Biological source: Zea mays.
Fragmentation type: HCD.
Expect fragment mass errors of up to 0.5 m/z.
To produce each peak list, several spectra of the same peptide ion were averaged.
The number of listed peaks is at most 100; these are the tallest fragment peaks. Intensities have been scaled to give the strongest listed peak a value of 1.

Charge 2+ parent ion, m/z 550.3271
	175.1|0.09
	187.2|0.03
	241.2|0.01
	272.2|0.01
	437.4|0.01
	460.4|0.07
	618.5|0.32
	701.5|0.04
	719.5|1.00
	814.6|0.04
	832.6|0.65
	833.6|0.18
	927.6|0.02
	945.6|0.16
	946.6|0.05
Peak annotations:
175.1: y1
460.4: y4
618.5: y6
701.5: y7-H2O
719.5: y7
814.6: y8-H2O
832.6: y8
833.6: y8 M+1
927.6: y9-H2O
945.6: y9
946.6: y9 M+1
Ranking:
#1 GPIITSASVVR (confidence 99%)
Molecular formula: C48H86N14O15 | Intensity explained: 98% | Backbone bonds with an ion: 6 of 10